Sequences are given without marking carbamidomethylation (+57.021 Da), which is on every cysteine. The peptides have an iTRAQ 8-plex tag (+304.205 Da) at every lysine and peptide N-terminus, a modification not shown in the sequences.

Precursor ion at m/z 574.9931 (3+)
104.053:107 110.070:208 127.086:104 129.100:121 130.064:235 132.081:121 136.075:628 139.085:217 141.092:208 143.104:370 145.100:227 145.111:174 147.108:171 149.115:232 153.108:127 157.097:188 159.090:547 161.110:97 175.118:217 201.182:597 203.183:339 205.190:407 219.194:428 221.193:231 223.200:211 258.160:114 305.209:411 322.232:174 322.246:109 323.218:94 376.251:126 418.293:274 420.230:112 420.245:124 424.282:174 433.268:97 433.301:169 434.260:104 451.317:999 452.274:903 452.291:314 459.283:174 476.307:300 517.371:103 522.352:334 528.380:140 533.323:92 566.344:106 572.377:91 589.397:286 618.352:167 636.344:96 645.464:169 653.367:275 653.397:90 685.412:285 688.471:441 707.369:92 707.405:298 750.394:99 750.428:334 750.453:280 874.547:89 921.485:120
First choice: FPSAMTVYAK - 99%
Mods: only the fixed ones
Formula: C66[13C]14H127N17[15N]2O20S
Calculated monoisotopic mass: 1721.9636 Da
Bonds covered: 5 of 9
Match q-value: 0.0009
Protein match: Calcium-activated chloride channel regulator 1 (CLCA1, A0ABI7YQI1)
Residues: 604-613
Species: Felis catus
Stretches of unproven order: P2-A4, M5-V7
Labelled peaks: 104.053 (immonium M), 136.075 (immonium Y), 305.209 (tag ion), 424.282 (a1), 433.301 (y1-H2O), 434.260 (y5-H2O^2), 451.317 (y1), 452.274 (b1), 522.352 (y2), 618.352 (b3-H2O), 636.344 (y9^2), 685.412 (y3), 707.405 (b4), 921.485 (b6-H2O)

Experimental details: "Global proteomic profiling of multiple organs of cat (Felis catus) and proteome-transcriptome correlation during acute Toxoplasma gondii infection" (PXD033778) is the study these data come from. The sample comes from Felis catus. The sample: time: 7 days post-infection. Protein cleavage by trypsin. Instrument | TripleTOF 5600.